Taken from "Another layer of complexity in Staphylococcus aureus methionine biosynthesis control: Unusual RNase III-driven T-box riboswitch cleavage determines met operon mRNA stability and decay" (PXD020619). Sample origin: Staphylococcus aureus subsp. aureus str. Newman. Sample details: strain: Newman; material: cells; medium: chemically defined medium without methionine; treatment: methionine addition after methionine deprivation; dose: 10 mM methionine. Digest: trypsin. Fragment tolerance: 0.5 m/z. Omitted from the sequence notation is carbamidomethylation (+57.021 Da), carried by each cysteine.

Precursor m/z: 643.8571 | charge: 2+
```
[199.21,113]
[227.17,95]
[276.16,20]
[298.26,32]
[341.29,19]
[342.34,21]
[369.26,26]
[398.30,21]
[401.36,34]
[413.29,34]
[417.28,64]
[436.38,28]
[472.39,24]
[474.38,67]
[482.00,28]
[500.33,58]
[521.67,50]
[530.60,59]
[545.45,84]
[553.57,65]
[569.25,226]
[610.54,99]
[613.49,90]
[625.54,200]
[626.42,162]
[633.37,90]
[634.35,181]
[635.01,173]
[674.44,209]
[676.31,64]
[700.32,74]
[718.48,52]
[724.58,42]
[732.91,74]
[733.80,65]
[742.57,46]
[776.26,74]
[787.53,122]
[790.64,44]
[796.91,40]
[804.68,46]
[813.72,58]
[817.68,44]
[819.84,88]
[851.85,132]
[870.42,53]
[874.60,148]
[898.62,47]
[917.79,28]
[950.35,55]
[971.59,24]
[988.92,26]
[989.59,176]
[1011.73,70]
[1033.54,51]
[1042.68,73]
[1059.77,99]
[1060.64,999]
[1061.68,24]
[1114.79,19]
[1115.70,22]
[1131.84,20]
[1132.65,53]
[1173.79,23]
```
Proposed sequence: LIADSIEAGYVK[Label:13C(6)15N(2)] - 50%; or IIADSIEAGYVK[Label:13C(6)15N(2)] - 50%
What each peak is (best match): 417.28 y_3; 474.38 y_4; 545.45 y_5; 674.44 y_6; 787.53 y_7; 874.60 y_8; 989.59 y_9; 1060.64 y_10; 1173.79 y_11; 227.17 b_2; 298.26 b_3; 413.29 b_4; 500.33 b_5; 613.49 b_6; 742.57 b_7; 870.42 b_9; 1033.54 b_10; 1132.65 b_11; 971.59 y_9-H2O; 1042.68 y_10-H2O; 724.58 b_7-H2O; 1114.79 b_11-H2O; 199.21 a_2; 472.39 a_5; 635.01 p-H2O++; 1061.68 y_10 M+1